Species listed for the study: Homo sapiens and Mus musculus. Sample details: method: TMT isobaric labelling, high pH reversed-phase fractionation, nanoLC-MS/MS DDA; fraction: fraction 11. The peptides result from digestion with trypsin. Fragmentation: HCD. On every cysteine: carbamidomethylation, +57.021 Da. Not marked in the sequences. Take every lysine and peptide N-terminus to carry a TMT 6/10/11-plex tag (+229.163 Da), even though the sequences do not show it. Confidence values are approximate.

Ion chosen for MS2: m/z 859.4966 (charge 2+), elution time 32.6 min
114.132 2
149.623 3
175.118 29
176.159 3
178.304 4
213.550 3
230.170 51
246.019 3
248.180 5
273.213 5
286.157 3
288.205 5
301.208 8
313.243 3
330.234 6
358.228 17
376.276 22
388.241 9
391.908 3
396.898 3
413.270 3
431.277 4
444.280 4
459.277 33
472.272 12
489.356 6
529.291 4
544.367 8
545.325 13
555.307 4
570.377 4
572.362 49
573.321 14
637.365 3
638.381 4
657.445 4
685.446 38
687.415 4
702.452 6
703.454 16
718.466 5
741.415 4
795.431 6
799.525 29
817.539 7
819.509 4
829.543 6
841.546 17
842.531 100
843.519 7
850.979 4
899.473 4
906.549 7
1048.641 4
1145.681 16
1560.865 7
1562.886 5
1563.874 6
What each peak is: 230.170 = intact tag; 330.234 = a1; 358.228 = b1; 376.276 = y1; 444.280 = a2; 472.272 = b2; 489.356 = y2; 545.325 = a3; 555.307 = b3-H2O; 573.321 = b3; 718.466 = y4; 741.415 = b5; 795.431 = b6-NH3; 819.509 = y5; 850.979 = parent-NH3(2+); 899.473 = b7; 906.549 = y6; 1145.681 = y9
Rank 1: QNTPAASTTQLK
Confidence: near certain
Modifications: only the fixed ones
Formula: C68[13C]8H130N18[15N]2O24
Monoisotopic mass: 1716.9776 Da
Error: +0.6 ppm
Intensity explained: 30%
Bonds covered: 9 of 11
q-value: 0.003
Protein match: Coiled-coil and C2 domain-containing protein 1A (Cc2d1a, Q8K1A6)
Organism: Mus musculus
Precursor neutral mass: 1716.979 Da
Order not fixed by the main ion series: P4-A5, T9-Q10